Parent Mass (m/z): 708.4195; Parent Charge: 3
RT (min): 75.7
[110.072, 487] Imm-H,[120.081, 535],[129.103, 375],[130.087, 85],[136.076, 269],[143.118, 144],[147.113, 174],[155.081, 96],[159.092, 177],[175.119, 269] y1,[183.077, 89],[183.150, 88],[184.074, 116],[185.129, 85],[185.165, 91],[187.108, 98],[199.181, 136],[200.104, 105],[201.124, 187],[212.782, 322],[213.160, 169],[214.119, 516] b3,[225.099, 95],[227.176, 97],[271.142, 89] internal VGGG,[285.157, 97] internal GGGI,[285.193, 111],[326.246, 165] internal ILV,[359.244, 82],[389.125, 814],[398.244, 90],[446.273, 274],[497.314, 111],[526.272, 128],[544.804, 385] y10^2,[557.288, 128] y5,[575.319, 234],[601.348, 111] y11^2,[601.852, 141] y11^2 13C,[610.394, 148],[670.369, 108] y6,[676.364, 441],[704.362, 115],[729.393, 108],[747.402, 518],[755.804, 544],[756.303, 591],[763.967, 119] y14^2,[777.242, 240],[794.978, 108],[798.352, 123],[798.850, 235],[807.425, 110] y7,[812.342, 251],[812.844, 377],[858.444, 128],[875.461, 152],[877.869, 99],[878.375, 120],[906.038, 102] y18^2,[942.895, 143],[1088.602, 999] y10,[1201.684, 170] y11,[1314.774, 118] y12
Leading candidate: GGVVGGGILVLIPAIHIHSTGR
Certainty: 90%
Modifications: none; Calculated monoisotopic mass: 2122.2375 Da; Mass error: -0.4 ppm; Cleavages seen: 10 of 21; Source protein: Uncharacterized protein LOC563398 (tm4sf21b, A9UL52); Residues: 56-77; Protein's organism: Danio rerio; Neutral mass: 2122.237 Da; Peptide ends: one end was not made by the enzyme

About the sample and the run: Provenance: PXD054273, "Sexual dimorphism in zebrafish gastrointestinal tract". This one is from Danio rerio. Sample conditions: material: gastrointestinal tract. enzyme=trypsin. Instrument and fragmentation method: Q Exactive HF, HCD.